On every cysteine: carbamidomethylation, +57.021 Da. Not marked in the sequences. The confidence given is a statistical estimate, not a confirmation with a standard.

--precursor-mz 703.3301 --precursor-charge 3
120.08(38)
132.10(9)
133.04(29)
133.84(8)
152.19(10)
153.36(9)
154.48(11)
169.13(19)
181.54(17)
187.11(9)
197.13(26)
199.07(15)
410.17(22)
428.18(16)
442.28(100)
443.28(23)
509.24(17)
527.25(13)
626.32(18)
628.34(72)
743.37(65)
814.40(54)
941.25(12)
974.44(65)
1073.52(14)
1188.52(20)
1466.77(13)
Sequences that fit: {"DTNPVVFFDVCADGEPLGR": "99%"}
Precursor error: +0.2 ppm
Matched intensity: 81%
Protein match: E3 SUMO-protein ligase RanBP2 (Ranbp2, Q9ERU9)
Location: 2890-2908
Protein's organism: Mus musculus
Order not fixed by the main ion series: D1-P4, D9-V10, G14-E15, P16-R19
Annotation:
  120.08 imm. F
  133.04 imm. C(cam)
  169.13 int PV-CO
  197.13 int PV
  199.07 b2-H2O
  410.17 b4-H2O
  428.18 b4
  442.28 y4
  509.24 b5-H2O
  527.25 b5
  626.32 b6
  628.34 y6
  743.37 y7
  814.40 y8
  974.44 y9
  1188.52 y11

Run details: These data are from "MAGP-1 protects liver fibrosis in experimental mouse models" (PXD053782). The sample was obtained from Mus musculus. Proteins were digested with trypsin. Spectra were acquired by HCD fragmentation; the instrument was LTQ Orbitrap Elite.